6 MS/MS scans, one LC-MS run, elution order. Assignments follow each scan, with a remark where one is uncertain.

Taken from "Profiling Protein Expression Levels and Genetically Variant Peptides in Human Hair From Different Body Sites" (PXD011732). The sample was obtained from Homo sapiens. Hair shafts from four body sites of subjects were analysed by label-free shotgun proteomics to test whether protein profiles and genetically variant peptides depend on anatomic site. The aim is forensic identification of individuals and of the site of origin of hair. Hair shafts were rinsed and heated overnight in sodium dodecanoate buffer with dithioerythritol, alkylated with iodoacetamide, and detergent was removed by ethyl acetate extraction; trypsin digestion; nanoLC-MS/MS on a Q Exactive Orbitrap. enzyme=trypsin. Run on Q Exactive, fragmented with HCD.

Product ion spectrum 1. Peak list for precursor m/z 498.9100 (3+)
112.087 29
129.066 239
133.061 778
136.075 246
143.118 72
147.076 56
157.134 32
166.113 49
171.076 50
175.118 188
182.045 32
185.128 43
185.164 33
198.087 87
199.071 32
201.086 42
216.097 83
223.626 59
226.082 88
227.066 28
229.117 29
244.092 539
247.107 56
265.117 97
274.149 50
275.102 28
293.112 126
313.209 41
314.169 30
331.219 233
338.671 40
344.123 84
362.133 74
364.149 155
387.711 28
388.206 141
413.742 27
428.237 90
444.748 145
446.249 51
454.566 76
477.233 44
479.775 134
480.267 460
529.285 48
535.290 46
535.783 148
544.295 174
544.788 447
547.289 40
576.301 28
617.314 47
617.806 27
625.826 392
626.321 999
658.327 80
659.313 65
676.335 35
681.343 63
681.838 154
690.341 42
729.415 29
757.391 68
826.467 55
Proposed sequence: N(deam)QYEALVETN(deam)RR - 0.95
Chemical formula: C62H99N19O24 | Error: -1.9 ppm | Explained intensity: 68% | Backbone bonds with an ion: 11 of 11 | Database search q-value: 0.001 | Taxon: Homo sapiens
Annotation: y1 at 175.118, y2 at 331.219, y2^2 at 166.113, y3 at 446.249, y3^2 at 223.626, y4 at 547.289, y4^2 at 274.149, y5 at 676.335, y5^2 at 338.671, y6^2 at 388.206, y7^2 at 444.748, y8^2 at 480.267, y9^2 at 544.788, y10^2 at 626.321, y11^2 at 690.341, b2 at 244.092, y2-18 at 313.209, y3-18 at 428.237, y4-18 at 529.285, y5-18 at 658.327, y5-17 at 659.313, y6-18 at 757.391, y9-18^2 at 535.783, y10-18^2 at 617.314, y10-17^2 at 617.806, y11-18^2 at 681.343, y11-17^2 at 681.838, b2-18 at 226.082, b2-17 at 227.066, a2 at 216.097, internal AL-28 at 157.134, internal AL at 185.128, internal EA at 201.086, internal VE at 229.117, internal YE-28 at 265.117, internal YE-18 at 275.102, internal YE at 293.112, internal EAL at 314.169, internal YEA at 364.149, internal YEAL at 477.233, immonium R-17 at 112.087, immonium Y at 136.075

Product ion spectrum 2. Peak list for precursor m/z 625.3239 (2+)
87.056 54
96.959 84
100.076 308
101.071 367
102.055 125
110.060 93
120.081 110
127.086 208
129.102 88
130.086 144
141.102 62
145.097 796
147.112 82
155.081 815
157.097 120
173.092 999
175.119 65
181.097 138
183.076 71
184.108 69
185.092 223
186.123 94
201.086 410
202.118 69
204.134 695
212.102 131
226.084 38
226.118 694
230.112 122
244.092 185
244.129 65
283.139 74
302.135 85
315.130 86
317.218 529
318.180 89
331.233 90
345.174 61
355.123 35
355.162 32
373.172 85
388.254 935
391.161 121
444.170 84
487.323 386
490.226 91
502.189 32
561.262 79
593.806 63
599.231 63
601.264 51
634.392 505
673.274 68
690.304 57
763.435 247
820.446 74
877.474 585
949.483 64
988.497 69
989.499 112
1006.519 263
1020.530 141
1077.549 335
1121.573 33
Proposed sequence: none found

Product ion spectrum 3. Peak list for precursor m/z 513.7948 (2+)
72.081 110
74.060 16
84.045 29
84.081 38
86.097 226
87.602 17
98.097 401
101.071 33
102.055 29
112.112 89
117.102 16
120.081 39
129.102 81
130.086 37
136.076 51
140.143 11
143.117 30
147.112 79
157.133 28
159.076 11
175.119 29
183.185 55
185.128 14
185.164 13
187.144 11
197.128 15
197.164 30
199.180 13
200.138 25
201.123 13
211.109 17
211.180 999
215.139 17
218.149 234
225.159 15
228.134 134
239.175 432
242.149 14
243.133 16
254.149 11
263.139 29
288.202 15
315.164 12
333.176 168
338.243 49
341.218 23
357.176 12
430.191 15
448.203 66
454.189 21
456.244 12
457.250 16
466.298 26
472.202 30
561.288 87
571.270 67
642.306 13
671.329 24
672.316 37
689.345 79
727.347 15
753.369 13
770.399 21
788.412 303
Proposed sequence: (+26)-LVVEIDNAK - 0.85 / another sequence or form - 0.15
Error: -0.6 ppm | Explained intensity: 65% | Backbone bonds with an ion: 4 of 8 | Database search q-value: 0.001 | Taxon: Homo sapiens
Annotation: y1 at 147.112, y2 at 218.149, y6 at 689.345, y7 at 788.412, b2 at 239.175, b3 at 338.243, y1-18 at 129.102, y1-17 at 130.086, y2-18 at 200.138, y2-17 at 201.123, y3-17 at 315.164, y4-17 at 430.191, y6-18 at 671.329, y6-17 at 672.316, y7-18 at 770.399, a1 at 112.112, a2 at 211.180, internal EI-28 at 215.139, internal EI at 243.133, internal EIDN at 472.202, immonium V at 72.081, immonium E-18 at 84.045, immonium K-17 at 84.081, immonium L/I at 86.097, immonium E at 102.055

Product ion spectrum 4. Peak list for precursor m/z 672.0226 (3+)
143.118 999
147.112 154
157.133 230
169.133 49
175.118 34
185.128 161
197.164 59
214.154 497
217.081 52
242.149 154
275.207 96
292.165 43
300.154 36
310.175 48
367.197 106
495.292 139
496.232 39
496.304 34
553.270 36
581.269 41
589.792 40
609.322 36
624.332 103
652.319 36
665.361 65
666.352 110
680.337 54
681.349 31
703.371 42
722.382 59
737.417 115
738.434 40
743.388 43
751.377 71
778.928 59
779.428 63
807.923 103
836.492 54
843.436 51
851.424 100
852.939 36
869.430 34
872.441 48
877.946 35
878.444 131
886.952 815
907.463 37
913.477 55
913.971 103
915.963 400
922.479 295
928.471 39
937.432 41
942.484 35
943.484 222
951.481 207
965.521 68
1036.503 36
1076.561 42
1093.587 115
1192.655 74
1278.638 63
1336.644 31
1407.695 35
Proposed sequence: (cam)-LASELNHVQEVLEGYKK - 0.85 / another sequence or form - 0.15
Chemical formula: C89H144N24O29 | Error: -3.5 ppm | Explained intensity: 63% | Backbone bonds with an ion: 14 of 16 | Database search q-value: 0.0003
Annotation: y1 at 147.112, y2 at 275.207, y4 at 495.292, y5 at 624.332, y6 at 737.417, y7 at 836.492, y8 at 965.521, y9 at 1093.587, y10 at 1192.655, y11^2 at 665.361, y12^2 at 722.382, y13^2 at 778.928, y15^2 at 886.952, y16^2 at 922.479, b2 at 242.149, b10^2 at 589.792, y9-17 at 1076.561, y15-17^2 at 878.444, y16-18^2 at 913.477, y16-17^2 at 913.971, b13-18^2 at 751.377, a1 at 143.118, a2 at 214.154, precursor-17^3 at 666.352, internal SE at 217.081, internal YK at 292.165, internal LEG at 300.154, y13^2 M+1 at 779.428

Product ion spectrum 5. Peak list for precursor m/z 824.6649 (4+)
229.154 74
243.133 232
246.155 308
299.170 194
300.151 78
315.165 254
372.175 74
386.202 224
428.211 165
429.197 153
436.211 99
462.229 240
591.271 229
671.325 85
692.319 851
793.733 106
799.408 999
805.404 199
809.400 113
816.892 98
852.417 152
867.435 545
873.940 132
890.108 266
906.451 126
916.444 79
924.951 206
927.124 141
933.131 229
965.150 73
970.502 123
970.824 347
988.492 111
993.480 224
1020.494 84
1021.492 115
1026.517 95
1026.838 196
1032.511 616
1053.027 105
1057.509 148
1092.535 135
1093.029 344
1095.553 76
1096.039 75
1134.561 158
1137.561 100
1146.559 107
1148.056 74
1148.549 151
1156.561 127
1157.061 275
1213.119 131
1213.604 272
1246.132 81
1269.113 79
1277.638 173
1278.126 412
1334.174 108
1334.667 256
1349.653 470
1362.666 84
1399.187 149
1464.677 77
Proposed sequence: TVNALEIELQAQHN(deam)LRDSLENTLTESEAR - 0.98
Chemical formula: C137H227N41O53 | Error: -0.7 ppm | Explained intensity: 76% | Backbone bonds with an ion: 23 of 28 | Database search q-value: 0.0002
Annotation: y2 at 246.155, y4 at 462.229, y5 at 591.271, y6 at 692.319, y7 at 805.404, y8 at 906.451, y9 at 1020.494, y12 at 1349.653, y13 at 1464.677, y15^2 at 867.435, y16^2 at 924.951, y17^2 at 993.480, y18^2 at 1057.509, y19^2 at 1093.029, y20^2 at 1157.061, y21^2 at 1213.604, y21^3 at 809.400, y22^2 at 1278.126, y22^3 at 852.417, y23^2 at 1334.667, y23^3 at 890.108, y24^2 at 1399.187, y24^3 at 933.131, y25^3 at 970.824, y27^3 at 1032.511, y28^4 at 799.408, b3 at 315.165, b4 at 386.202, b22^2 at 1246.132, y16-17^2 at 916.444, y20-18^2 at 1148.056, y20-17^2 at 1148.549, y22-18^2 at 1269.113, internal LE at 243.133, internal NAL at 299.170, internal EIE at 372.175, internal NALE at 428.211

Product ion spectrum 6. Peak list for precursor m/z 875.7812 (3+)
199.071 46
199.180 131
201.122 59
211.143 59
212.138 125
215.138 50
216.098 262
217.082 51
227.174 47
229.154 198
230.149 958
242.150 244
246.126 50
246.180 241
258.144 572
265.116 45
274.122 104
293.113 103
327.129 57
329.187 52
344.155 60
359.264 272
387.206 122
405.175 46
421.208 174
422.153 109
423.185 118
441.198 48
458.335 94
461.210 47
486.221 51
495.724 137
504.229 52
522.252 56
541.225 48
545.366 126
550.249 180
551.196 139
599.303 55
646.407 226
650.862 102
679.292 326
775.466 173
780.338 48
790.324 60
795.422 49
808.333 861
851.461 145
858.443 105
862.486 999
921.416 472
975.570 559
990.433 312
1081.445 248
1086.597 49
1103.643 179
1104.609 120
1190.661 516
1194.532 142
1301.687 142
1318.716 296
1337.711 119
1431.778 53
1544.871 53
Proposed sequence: (cam)-SLYEEEIC(cam)LLQSQISETSVIVK - 0.70 / another sequence or form - 0.30
Annotation: y2 at 246.180, y3 at 359.264, y4 at 458.335, y5 at 545.366, y6 at 646.407, y8 at 862.486, y9 at 975.570, y11 at 1190.661, y12 at 1318.716, y14 at 1544.871, b2 at 258.144, b3 at 421.208, b4 at 550.249, b5 at 679.292, b6 at 808.333, b7 at 921.416, b8 at 1081.445, b9 at 1194.532, y2-17 at 229.154, y10-17 at 1086.597, y12-17 at 1301.687, y12-18^2 at 650.862, b6-18 at 790.324, a2 at 230.149, a4 at 522.252, a6 at 780.338, internal SE-18 at 199.071, internal LL-28 at 199.180, internal IS at 201.122, internal QS at 216.098, internal SE at 217.082, internal LL at 227.174, internal LQ at 242.150, internal IC(cam)-28 at 246.126, internal YE-28 at 265.116, internal IC(cam) at 274.122, internal YE at 293.113, internal QSQ at 344.155, internal IC(cam)L at 387.206, internal YEE at 422.153, internal YEEE at 551.196